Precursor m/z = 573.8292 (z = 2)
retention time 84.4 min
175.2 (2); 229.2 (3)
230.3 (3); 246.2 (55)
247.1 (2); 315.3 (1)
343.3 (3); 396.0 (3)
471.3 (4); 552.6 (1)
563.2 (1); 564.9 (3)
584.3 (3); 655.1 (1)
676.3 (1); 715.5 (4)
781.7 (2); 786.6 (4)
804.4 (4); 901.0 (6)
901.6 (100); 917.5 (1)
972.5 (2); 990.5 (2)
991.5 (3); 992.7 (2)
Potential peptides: {"[TMT6plex]-LQIMADAR": "99%"}
PTMs: a TMT 6/10/11-plex tag on the N-terminus | Molecular formula: C46[13C]4H88N13[15N]O14S | Calculated mass: 1145.6430 Da | Precursor mass error: +0.8 ppm | Share of listed intensity explained: 88% | Cleavages seen: 7 of 7 | From protein: Lysine--tRNA ligase (PAPYR_3512, A0ABQ8UMQ7) | Residues: 164-171 | Taxon: Paratrimastix pyriformis
Explained peaks:
175.2 (2) y1; 229.2 (3) y2-NH3
230.3 (3) n/a; 246.2 (55) y2
247.1 (2) n/a; 315.3 (1) a1
343.3 (3) b1; 396.0 (3) n/a
471.3 (4) b2; 552.6 (1) n/a
563.2 (1) n/a; 564.9 (3) parent-H2O²⁺
584.3 (3) b3; 655.1 (1) n/a
676.3 (1) y6; 715.5 (4) b4
781.7 (2) n/a; 786.6 (4) b5
804.4 (4) y7; 901.0 (6) n/a
901.6 (100) b6; 917.5 (1) n/a
972.5 (2) b7; 990.5 (2) n/a
991.5 (3) n/a; 992.7 (2) n/a

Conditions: The sample originates from Paratrimastix pyriformis. Sample conditions: material: cells; tmt channels: differential centrifugation subcellular fractions (LOPIT). The digesting enzyme was trypsin. Mass spectrometer: Orbitrap Fusion. Fragmentation method: CID. The fragment scans are low resolution (about ±0.5 m/z).